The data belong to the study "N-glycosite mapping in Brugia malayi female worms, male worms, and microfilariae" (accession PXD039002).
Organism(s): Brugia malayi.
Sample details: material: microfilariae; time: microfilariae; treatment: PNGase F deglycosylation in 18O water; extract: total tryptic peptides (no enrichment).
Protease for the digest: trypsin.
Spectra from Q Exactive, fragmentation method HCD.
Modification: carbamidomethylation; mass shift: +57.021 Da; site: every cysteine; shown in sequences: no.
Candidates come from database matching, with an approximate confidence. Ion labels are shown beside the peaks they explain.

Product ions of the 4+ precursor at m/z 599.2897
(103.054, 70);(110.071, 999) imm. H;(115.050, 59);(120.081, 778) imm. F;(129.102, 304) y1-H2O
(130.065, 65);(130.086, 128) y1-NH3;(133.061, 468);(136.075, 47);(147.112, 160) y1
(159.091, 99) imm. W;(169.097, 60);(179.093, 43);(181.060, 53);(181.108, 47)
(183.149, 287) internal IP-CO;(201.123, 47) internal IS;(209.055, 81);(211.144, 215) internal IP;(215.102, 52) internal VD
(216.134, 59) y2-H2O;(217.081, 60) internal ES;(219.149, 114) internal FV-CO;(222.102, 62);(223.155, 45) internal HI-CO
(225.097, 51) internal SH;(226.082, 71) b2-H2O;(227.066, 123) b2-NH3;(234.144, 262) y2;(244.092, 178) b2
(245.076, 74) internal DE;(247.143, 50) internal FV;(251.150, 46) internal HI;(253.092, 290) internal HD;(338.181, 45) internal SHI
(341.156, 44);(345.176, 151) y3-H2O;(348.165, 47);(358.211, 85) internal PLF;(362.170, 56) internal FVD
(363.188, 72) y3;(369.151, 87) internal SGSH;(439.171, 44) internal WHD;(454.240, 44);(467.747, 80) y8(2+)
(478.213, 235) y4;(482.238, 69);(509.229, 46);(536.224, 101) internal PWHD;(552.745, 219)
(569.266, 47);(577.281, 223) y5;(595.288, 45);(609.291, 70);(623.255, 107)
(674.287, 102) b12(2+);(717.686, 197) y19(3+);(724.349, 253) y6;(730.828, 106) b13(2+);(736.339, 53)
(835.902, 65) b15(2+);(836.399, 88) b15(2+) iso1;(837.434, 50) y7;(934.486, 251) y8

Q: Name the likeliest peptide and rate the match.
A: DQSGSHISPWHDIPLFVDESK
How sure: 99%

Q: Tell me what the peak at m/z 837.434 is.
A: That peak, m/z 837.434, is y7: the last 7 residues (LFVDESK), charge 1+.

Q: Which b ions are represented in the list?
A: b2, b12, b13 and b15.

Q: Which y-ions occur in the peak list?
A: y1, y2, y3, y4, y5, y6, y7, y8 and y19.